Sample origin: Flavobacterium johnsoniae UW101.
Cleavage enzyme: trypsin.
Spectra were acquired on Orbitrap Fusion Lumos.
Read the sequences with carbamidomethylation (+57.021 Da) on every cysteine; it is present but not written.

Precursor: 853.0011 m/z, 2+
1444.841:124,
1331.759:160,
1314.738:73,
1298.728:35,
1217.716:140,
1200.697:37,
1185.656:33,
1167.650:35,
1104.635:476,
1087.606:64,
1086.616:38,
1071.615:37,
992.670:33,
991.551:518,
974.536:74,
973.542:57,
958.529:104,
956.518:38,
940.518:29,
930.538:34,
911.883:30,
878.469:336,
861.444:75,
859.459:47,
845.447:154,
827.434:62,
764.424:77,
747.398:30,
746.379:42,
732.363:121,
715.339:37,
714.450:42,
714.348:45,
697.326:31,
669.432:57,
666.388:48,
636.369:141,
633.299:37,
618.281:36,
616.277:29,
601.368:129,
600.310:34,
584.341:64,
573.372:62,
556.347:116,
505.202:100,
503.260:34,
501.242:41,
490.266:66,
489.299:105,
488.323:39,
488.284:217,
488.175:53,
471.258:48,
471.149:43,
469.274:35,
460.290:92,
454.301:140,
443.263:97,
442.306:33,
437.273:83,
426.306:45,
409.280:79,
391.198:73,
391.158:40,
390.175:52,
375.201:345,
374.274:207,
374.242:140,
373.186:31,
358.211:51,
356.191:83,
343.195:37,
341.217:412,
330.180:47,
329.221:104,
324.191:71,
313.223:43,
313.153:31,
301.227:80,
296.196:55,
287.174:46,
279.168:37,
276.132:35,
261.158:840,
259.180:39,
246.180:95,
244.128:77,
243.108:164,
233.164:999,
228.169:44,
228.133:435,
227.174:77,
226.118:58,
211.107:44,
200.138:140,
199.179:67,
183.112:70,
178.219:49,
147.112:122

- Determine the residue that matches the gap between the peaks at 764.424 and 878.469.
  The spacing comes out at 114.045. That corresponds to asparagine (N), residue mass 114.043.

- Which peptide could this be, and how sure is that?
  IFLNLLLNQFDKVK (99%)

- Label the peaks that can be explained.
  * 147.112 = y1+
* 199.179 = internal LL-CO
* 200.138 = internal LN-CO
* 227.174 = internal LL
* 228.133 = internal LN
* 228.169 = y2-H2O+
* 233.164 = a2+
* 243.108 = internal NQ
* 244.128 = internal DK
* 246.180 = y2+
* 261.158 = b2+
* 276.132 = internal QF
* 341.217 = internal LNL
* 343.195 = internal DKV
* 356.191 = internal LNQ
* 374.242 = b3+
* 374.274 = y3+
* 375.201 = internal FLN
* 390.175 = internal NQF
* 391.158 = internal QFD
* 391.198 = internal FDK
* 454.301 = internal LNLL
* 460.290 = a4+
* 469.274 = internal LLNQ
* 471.258 = b4-NH3+
* 488.284 = b4+
* 489.299 = y4+
* 490.266 = internal FDKV
* 503.260 = internal LNQF
* 505.202 = internal NQFD
* 573.372 = a5+
* 584.341 = b5-NH3+
* 601.368 = b5+
* 636.369 = y5+
* 666.388 = y11++
* 714.450 = b6+
* 747.398 = y6-NH3+
* 764.424 = y6+
* 861.444 = y7-NH3+
* 878.469 = y7+
* 973.542 = y8-H2O+
* 991.551 = y8+
* 1086.616 = y9-H2O+
* 1087.606 = y9-NH3+
* 1104.635 = y9+
* 1200.697 = y10-NH3+
* 1217.716 = y10+
* 1314.738 = y11-NH3+
* 1331.759 = y11+
* 1444.841 = y12+

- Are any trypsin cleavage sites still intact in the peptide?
  Missed cleavages: 1; C-terminal to K12.